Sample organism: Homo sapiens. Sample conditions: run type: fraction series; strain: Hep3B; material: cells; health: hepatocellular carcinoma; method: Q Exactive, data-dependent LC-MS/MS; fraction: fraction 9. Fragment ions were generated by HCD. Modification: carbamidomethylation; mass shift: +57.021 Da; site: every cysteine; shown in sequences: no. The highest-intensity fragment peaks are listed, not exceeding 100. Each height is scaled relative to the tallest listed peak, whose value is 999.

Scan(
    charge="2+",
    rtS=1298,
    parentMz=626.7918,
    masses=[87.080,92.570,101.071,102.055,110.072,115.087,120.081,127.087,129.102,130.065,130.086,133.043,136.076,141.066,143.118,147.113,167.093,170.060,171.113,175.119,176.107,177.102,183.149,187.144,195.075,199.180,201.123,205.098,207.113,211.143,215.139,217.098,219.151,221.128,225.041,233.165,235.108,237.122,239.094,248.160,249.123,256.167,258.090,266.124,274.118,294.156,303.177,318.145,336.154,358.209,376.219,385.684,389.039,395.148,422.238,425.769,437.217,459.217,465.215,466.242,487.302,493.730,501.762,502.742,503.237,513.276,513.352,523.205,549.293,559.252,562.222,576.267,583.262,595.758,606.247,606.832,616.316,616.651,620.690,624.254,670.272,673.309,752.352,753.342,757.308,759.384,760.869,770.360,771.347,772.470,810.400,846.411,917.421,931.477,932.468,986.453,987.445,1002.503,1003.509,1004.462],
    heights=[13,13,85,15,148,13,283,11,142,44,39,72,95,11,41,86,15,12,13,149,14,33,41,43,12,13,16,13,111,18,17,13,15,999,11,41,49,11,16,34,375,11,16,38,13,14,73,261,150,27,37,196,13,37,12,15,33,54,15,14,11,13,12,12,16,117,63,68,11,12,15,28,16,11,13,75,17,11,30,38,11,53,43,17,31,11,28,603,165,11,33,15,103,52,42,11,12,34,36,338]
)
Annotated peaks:
147.113 → y1
248.160 → y2
376.219 → y3
513.276 → y4
673.309 → y5
770.360 → y6
385.684 → y6^2+
917.421 → y7
459.217 → y7^2+
1004.462 → y8
576.267 → y9^2+
249.123 → b2
336.154 → b3
129.102 → y1-H2O
130.086 → y1-NH3
358.209 → y3-H2O
752.352 → y6-H2O
753.342 → y6-NH3
986.453 → y8-H2O
493.730 → y8-H2O^2+
318.145 → b3-H2O
465.215 → b4-H2O
221.128 → a2
207.113 → FS-CO internal
217.098 → FS-H2O internal
235.108 → FS internal
258.090 → PC internal
266.124 → HQ internal
395.148 → PCH internal
523.205 → PCHQ internal
624.254 → PCHQT internal
101.071 → imm Q
110.072 → imm H
120.081 → imm F
133.043 → imm C(cam)
Best hit: TFSFPCHQTK
Probability correct: 0.99
Modified residues: only the fixed ones; Molecular formula: C56H81N15O16S; Error: -1.3 ppm; Matched intensity: 73%; Bonds covered: 9 of 9; Precursor neutral mass: 1251.569 Da; Residues whose order the peaks leave open: none